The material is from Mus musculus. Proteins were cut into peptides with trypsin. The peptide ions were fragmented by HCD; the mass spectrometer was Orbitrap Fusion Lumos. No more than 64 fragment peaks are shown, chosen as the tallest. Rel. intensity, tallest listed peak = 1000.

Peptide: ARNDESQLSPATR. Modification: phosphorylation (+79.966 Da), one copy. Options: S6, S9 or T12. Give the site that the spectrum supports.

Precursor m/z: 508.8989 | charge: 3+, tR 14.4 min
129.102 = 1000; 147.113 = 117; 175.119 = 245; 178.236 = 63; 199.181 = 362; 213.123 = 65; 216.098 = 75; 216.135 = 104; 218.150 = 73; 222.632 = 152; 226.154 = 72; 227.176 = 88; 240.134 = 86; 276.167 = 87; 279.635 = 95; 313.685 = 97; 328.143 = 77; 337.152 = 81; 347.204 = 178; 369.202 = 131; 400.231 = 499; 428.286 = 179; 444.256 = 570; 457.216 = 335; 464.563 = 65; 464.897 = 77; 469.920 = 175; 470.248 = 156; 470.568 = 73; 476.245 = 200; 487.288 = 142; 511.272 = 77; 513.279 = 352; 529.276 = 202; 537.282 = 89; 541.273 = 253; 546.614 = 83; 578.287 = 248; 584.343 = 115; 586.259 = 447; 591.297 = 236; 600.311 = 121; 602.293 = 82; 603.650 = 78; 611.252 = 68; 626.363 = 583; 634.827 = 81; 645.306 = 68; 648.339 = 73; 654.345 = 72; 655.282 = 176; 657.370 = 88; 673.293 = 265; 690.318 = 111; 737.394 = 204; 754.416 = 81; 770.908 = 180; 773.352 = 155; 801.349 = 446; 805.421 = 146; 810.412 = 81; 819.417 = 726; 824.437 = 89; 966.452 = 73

There is a fit between b6++ at 337.152, b6 at 673.293 and b7 at 801.349 and S9, and none between b6++ at 337.152, b6 at 673.293 and b7 at 801.349 and S6. The ions y4++ at 222.632, y3 at 347.204 and y4 at 444.256 fit S9 and not T12. The answer is S9, corresponding to ARNDESQLS[+79.9663]PATR.

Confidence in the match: confident
Ion assignments: 175.119 -> y1, 222.632 -> y4++, 276.167 -> y2, 313.685 -> y6-H3PO4++, 328.143 -> b6-H2O++, 337.152 -> b6++, 347.204 -> y3, 444.256 -> y4, 457.216 -> b4, 513.279 -> y5-H3PO4, 586.259 -> b5, 611.252 -> y5, 626.363 -> y6-H3PO4, 655.282 -> b6-H2O, 673.293 -> b6, 754.416 -> y7-H3PO4, 773.352 -> a7, 801.349 -> b7